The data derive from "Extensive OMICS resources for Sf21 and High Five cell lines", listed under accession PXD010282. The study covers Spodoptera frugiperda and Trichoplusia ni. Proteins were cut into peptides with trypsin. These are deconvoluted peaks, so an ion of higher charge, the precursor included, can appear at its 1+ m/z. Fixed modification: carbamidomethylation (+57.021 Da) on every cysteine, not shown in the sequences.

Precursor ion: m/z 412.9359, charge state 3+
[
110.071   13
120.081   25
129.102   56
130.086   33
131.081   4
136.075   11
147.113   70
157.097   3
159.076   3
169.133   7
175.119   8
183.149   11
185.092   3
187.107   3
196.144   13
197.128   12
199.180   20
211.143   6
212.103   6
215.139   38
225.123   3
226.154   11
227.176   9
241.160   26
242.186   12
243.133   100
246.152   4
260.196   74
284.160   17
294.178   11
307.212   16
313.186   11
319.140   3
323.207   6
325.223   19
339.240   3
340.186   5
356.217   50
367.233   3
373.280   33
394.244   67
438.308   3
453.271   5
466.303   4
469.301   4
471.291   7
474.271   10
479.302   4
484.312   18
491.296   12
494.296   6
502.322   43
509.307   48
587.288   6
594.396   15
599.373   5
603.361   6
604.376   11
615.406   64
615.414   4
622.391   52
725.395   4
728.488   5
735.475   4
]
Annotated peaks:
- 147.113: y1 +K
- 260.196: y2 +L
- 373.280: y3 +I
- 502.322: y4 +E
- 615.406: y5 +I
- 728.488: y6 +I
- 226.154: b2 +KP
- 325.223: b3 +V
- 509.307: b5 +SP
- 622.391: b6 +I
- 735.475: b7 +I
- 129.102: y1-H2O
- 130.086: y1-NH3
- 242.186: y2-H2O
- 484.312: y4-H2O
- 307.212: b3-H2O
- 394.244: b4-H2O
- 491.296: b5-H2O
- 246.152: b5-H2O++
- 604.376: b6-H2O
- 594.396: a6
- 157.097: internal SP-CO
- 169.133: internal PV-CO
- 183.149: internal PI-CO
- 185.092: internal SP
- 187.107: internal VS
- 197.128: internal PV
- 199.180: internal II-CO
- 211.143: internal PI
- 215.139: internal IE-CO
- 225.123: internal IE-H2O
- 227.176: internal II
- 243.133: internal IE
- 284.160: internal PVS
- 356.217: internal IIE
- 453.271: internal PIIE
- 469.301: internal IIEI
- 494.296: internal PVSPI
Match: KPVSPIIEILK
Estimated confidence: 99%
Molecular formula: C59H105N13O15
Precursor error: +0.5 ppm
Matched intensity: 83%
Observed mass: 1235.786 Da